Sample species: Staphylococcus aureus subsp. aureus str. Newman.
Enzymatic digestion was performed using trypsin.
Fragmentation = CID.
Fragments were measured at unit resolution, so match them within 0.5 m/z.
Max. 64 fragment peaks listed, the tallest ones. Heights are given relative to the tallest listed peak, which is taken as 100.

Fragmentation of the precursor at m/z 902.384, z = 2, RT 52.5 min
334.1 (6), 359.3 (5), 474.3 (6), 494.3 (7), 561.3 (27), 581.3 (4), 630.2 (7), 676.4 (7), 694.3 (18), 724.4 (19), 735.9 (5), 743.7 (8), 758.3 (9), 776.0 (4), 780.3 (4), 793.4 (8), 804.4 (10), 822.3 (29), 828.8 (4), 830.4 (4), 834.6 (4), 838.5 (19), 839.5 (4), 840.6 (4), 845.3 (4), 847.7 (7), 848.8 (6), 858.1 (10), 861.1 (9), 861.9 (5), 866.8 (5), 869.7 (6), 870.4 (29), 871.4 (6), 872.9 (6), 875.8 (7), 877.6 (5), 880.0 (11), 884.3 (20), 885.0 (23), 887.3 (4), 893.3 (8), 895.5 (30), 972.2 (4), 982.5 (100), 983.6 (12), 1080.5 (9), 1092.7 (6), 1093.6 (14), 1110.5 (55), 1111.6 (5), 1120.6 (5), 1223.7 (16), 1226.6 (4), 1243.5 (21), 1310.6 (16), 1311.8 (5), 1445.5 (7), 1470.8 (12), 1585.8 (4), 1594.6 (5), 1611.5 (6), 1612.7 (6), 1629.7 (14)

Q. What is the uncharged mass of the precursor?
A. Taking the proton mass 1.00728 off the m/z and then multiplying by 2 gives 1802.753 Da.

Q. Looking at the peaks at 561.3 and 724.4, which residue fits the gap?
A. The interval measures 163.1 and matches tyrosine (Y), residue mass 163.1.

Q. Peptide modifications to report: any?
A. Yes. To be listed: oxidation on M1 and carbamidomethylation on C4.

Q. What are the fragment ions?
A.
mz,ion
334.1,b3+
359.3,y3+
474.3,y4+
494.3,b4+
561.3,y5+
581.3,b5+
694.3,b6+
724.4,y6+
735.9,y13++
793.4,y14++
804.4,b7-H2O+
822.3,b7+
838.5,y7+
839.5,y7+ isotope
877.6,y8-H2O+
893.3,precursor-H2O++
895.5,y8+
982.5,y9+
983.6,y9+ isotope
1080.5,b10+
1092.7,y10-H2O+
1093.6,y10-NH3+
1110.5,y10+
1111.6,y10+ isotope
1223.7,y11+
1243.5,b11+
1310.6,y12+
1311.8,y12+ isotope
1445.5,b13+
1470.8,y13+
1585.8,y14+
1629.7,b15+

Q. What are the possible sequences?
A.
- M(ox)ADC(cam)SLQSGNYSDAIR [confident]

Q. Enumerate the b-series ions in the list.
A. b3, b4, b5, b6, b7, b10, b11, b13 and b15.

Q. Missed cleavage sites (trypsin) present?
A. Zero.

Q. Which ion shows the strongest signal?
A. The peak at m/z 982.5 is the ion y9+, which here means the last 9 residues (SGNYSDAIR), charge 1+.